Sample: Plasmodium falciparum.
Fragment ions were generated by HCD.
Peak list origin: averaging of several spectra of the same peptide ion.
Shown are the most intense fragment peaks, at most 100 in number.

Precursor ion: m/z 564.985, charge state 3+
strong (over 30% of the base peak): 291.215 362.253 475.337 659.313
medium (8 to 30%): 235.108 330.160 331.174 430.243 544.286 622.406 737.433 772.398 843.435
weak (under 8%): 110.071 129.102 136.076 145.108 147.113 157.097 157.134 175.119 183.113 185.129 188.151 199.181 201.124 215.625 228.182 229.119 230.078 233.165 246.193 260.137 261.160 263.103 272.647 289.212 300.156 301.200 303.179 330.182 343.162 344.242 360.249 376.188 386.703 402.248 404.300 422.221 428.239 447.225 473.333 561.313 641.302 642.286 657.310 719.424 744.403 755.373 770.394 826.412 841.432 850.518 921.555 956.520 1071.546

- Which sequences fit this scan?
  * [+144.1021]-DAVNDLALDFLAK[+144.1021], 99%

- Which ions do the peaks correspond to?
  {"291.22": "y1", "362.25": "y2", "475.34": "y3", "622.41": "y4", "737.43": "y5", "850.52": "y6", "921.56": "y7", "260.14": "b1", "331.17": "b2", "430.24": "b3", "544.29": "b4", "659.31": "b5", "772.40": "b6", "843.44": "b7", "956.52": "b8", "1071.55": "b9", "344.24": "y2-18", "719.42": "y5-18", "641.30": "b5-18", "642.29": "b5-17", "755.37": "b6-17", "826.41": "b7-17", "303.18": "a2", "402.25": "a3", "744.40": "a6", "157.13": "internal LA-28", "185.13": "internal LA", "201.12": "internal DL-28", "229.12": "internal DL", "230.08": "internal ND", "233.17": "internal FL-28", "235.11": "internal DF-28", "261.16": "internal FL", "263.10": "internal DF", "300.16": "internal DLA", "343.16": "internal NDL", "376.19": "internal LDF", "447.23": "internal ALDF", "145.11": "tag ion"}

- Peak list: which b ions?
  b1, b2, b3, b4, b5, b6, b7, b8 and b9.

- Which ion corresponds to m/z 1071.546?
  For m/z 1071.546, the assignment is b9: the first 9 residues (DAVNDLALD), charge 1+.